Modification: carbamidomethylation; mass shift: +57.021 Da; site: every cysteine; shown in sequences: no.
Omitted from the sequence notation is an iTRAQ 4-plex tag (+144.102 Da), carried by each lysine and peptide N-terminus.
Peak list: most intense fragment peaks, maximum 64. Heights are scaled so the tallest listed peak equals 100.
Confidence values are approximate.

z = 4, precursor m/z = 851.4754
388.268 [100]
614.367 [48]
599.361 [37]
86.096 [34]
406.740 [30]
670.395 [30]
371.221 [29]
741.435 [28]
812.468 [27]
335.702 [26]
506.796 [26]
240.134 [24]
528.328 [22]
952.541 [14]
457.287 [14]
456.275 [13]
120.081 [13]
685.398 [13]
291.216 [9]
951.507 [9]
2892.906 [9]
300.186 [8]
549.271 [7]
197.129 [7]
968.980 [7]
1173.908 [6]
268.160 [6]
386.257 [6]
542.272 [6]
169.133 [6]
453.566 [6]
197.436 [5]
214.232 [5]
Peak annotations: {"y2": 388.268, "y4": 614.367, "b6": 599.361, "immonium L/I": 86.096, "b7": 670.395, "b8": 741.435, "b9": 812.468, "int(PAA)": 240.134, "b5": 528.328, "y8": 952.541, "b4": 457.287, "y5": 685.398, "y1": 291.216, "int(PV)": 197.129, "b3": 386.257, "int(PV-CO)": 169.133}
Suggested sequence: AVAAAAAAAVTPAAIAAATTTLAQEEPVAAPEPK
Reliability: highly likely, 90%
Modifications: only the fixed ones; Formula: C145[13C]6H252N38[15N]2O48; Intensity explained: 66%; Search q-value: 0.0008; Neutral mass: 3401.872 Da; Order not fixed by the main ion series: A1-A3, V10-E26, P27-A29, P31-E32

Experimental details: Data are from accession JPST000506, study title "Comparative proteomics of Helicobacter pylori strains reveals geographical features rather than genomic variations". Recorded for this sample: organism: Helicobacter pylori. The digestion used trypsin.